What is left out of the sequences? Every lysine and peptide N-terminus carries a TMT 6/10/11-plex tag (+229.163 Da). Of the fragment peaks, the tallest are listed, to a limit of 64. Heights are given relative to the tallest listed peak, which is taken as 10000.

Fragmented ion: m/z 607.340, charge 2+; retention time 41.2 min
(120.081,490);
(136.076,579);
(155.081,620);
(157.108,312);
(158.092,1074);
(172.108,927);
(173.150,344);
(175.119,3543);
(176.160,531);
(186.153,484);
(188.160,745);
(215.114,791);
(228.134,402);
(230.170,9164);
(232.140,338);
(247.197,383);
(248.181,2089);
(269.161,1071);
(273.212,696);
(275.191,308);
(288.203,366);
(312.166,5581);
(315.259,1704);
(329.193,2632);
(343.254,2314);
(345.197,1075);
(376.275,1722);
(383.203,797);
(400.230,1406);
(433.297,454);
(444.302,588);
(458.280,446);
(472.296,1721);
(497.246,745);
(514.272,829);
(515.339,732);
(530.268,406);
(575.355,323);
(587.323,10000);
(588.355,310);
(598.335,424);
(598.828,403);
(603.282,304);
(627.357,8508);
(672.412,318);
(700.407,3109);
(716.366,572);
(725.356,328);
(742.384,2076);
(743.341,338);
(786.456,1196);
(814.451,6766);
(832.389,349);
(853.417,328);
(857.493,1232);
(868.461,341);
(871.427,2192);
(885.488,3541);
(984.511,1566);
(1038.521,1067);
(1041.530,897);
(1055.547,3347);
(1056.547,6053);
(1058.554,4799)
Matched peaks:
* 175.119 = y_1 +R
* 232.140 = y_2 +G
* 329.193 = y_3 +P
* 400.230 = y_4 +A
* 514.272 = y_5 +N
* 627.357 = y_6 +L
* 742.384 = y_7 +D
* 871.427 = y_8 +E
* 343.254 = b_1 +L
* 472.296 = b_2 +E
* 587.323 = b_3 +D
* 700.407 = b_4 +L
* 814.451 = b_5 +N
* 885.488 = b_6 +A
* 157.108 = y_1-18
* 158.092 = y_1-17
* 215.114 = y_2-17
* 312.166 = y_3-17
* 383.203 = y_4-17
* 497.246 = y_5-17
* 725.356 = y_7-17
* 853.417 = y_8-18
* 868.461 = b_6-17
* 315.259 = a_1
* 444.302 = a_2
* 672.412 = a_4
* 786.456 = a_5
* 857.493 = a_6
* 598.335 = parent-18^2
* 598.828 = parent-17^2
* 155.081 = internal-PG
* 228.134 = internal-LN
* 230.170 = whole tag
Ranked matches: {"LEDLNAPGR": "99%"}
PTMs: only the fixed ones
Elemental formula: C49[13C]4H89N14[15N]O17
Bond coverage: 8 of 8
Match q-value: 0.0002
Measured neutral mass: 1212.665 Da
Residues the ladder does not order: none

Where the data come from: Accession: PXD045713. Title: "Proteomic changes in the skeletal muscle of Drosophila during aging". The specimen is from Drosophila melanogaster. Experimental condition: run type: fraction series; strain: w1118; material: thorax (skeletal muscle), male; mixed conditions: age 1 week and 8 weeks; fraction: 11. Proteins were proteolysed with trypsin. MS/MS on Orbitrap Fusion, fragmentation by HCD.